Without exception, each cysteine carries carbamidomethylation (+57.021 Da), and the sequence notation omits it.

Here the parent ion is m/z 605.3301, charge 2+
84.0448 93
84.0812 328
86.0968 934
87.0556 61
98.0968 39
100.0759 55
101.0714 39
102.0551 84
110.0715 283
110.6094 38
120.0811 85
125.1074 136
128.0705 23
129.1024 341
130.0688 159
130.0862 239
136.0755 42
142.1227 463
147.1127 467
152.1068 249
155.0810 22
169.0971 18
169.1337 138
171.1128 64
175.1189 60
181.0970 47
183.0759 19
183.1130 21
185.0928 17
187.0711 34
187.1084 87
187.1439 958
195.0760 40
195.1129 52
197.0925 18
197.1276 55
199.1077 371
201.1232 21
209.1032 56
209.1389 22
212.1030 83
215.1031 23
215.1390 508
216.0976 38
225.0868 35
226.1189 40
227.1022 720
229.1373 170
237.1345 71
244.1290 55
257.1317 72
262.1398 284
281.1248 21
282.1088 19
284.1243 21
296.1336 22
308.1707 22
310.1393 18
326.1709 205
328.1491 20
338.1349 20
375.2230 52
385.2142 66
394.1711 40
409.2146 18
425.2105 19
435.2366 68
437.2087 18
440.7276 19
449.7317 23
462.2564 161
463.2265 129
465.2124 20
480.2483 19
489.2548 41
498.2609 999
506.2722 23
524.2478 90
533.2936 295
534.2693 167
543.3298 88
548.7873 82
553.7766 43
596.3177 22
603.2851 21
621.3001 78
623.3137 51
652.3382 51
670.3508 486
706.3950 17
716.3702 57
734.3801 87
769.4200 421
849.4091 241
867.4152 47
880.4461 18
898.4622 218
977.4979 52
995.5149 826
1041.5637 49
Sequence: LTPEVHASLDK (prob. 0.99)
Mods: none; Formula: C53H88N14O18; Monoisotopic mass: 1208.6401 Da; Mass error: +4.6 ppm; Intensity explained: 75%; Cleavages seen: 10 of 10; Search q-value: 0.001; Neutral mass: 1208.646 Da
Ions assigned: 84.0448 imm E-H2O, 84.0812 imm K-NH3, 86.0968 imm L/I, 102.0551 imm E, 110.0715 imm H, 129.1024 y1-H2O, 130.0862 y1-NH3, 147.1127 y1, 171.1128 int. TP-CO, 181.0970 int. TP-H2O, 183.1130 int. SL-H2O, 187.1439 a2, 197.1276 b2-H2O, 199.1077 int. TP, 201.1232 int. SL, 209.1032 int. HA, 209.1389 int. VH-CO, 215.1390 b2, 227.1022 int. PE, 237.1345 int. VH, 244.1290 y2-H2O, 262.1398 y2, 296.1336 int. HAS, 308.1707 int. VHA, 310.1393 int. TPE-H2O, 326.1709 int. PEV, 328.1491 int. TPE, 375.2230 y3, 385.2142 y7^2, 409.2146 b8-H2O^2, 440.7276 y8-H2O^2, 449.7317 y8^2, 462.2564 y4, 463.2265 int. PEVH, 489.2548 y9-H2O^2, 498.2609 y9^2, 533.2936 y5, 534.2693 int. PEVHA, 548.7873 y10^2, 596.3177 prec-H2O^2, 621.3001 int. PEVHAS, 652.3382 y6-H2O, 670.3508 y6, 769.4200 y7, 880.4461 y8-H2O, 898.4622 y8, 977.4979 y9-H2O, 995.5149 y9

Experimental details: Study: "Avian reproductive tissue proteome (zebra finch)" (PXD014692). organism=Taeniopygia guttata. The study characterises the germline-restricted chromosome (GRC) of the zebra finch and tests whether GRC-linked gene paralogs are translated. Testes from seven males and ovaries from two females were analysed by gel-fractionated shotgun proteomics, searching for peptides specific to GRC-linked versus autosomal paralogs. Gonads dounced in RIPA buffer, 150 µg protein run on NuPAGE gel, 4 molecular-weight fractions per sample, in-gel trypsin digestion, StageTip desalting; EASY-nLC 1200 C18 215-min gradient, Q Exactive HF Top20 DDA, MaxQuant LFQ. Sample conditions: run type: fraction series; extract: RIPA buffer protein extract, SDS-PAGE in-gel tryptic digest. The digest was prepared with trypsin. The peptide ions were fragmented by HCD.